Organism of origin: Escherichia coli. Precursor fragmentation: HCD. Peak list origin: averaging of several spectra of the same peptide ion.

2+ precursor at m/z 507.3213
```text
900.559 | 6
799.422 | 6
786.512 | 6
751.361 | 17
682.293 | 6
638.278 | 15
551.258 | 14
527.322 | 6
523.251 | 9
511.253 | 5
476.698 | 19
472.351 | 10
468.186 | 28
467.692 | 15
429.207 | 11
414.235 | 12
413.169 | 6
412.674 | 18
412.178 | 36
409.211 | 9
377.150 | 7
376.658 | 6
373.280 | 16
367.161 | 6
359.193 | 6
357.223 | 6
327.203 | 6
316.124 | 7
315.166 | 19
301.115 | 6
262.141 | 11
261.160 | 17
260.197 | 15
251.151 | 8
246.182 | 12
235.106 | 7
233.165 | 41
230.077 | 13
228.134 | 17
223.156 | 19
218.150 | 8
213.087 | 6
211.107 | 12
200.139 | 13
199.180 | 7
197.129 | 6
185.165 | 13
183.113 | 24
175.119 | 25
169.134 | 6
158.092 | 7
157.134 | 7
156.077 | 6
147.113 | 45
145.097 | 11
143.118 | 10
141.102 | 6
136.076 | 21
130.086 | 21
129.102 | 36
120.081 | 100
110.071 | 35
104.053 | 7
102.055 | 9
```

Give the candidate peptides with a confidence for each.
LNSNIVLLK
Probability correct: 99%

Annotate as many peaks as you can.
- y1-H2O, 129.102
- y1-NH3, 130.086
- y1, 147.113
- a2, 200.139
- b2-NH3, 211.107
- b2, 228.134
- y2, 260.197
- b3, 315.166
- int NSN, 316.124
- int NIV, 327.203
- y3, 373.280
- int SNIV, 414.235
- b4, 429.207
- y4, 472.351
- y7, 786.512
- y8, 900.559

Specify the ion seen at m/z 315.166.
Identity of m/z 315.166: b3 - the first 3 residues (LNS), charge 1+.

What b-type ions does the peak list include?
b2, b3 and b4.

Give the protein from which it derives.
Aconitate hydratase B (acnB, P36683), residues 620 to 628.

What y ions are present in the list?
y1, y2, y3, y4, y7 and y8.